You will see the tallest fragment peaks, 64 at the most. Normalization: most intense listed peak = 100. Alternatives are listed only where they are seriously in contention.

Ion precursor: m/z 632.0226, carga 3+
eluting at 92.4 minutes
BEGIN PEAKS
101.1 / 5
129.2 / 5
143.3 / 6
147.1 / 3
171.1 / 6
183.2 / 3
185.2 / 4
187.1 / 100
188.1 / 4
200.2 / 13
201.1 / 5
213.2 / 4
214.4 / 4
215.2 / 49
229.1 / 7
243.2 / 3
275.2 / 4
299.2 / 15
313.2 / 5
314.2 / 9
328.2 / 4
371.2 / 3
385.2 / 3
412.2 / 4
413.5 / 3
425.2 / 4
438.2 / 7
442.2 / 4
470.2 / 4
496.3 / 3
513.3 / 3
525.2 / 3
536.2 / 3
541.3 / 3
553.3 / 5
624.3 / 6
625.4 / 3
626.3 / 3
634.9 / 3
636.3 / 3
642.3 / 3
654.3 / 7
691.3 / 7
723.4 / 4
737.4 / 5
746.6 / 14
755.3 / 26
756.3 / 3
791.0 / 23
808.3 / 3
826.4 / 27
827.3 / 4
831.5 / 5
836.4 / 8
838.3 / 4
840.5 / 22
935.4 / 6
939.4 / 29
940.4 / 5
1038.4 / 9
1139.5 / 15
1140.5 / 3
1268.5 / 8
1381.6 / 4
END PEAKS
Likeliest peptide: TLVAQLETVLATTDYKK
Est. probability: 99%
Formula: C85H144N20O28 | Precursor error: +0.0 ppm | Intensity explained: 71% | Stretches of unproven order: T1-L2, E7-T8, A11-T12
Labelled peaks:
147.1	y1
187.1	a2
215.2	b2
275.2	y2
314.2	b3
385.2	b4
438.2	y3
470.2	y8++
496.3	b5-NH3
513.3	b5
536.2	y4-NH3
553.3	y4
634.9	y11++
636.3	y5-H2O
654.3	y5
691.3	y12++
746.6	y13-H2O++
755.3	y6 or b7
791.0	y14++
808.3	y7-H2O
826.4	y7
827.3	y7 M+1
838.3	b8-H2O
840.5	y15++
939.4	y8
940.4	y8 M+1
1038.4	y9
1139.5	y10 or b11
1268.5	y11
1381.6	y12

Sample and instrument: Organism(s): Salmonella phage SPN3US. Sample conditions: material: cells; medium: M9CA medium with glucose. The protease here was trypsin. The mass spectrometer was Orbitrap Fusion Lumos. Fragments were measured at unit resolution, so match them within 0.5 m/z.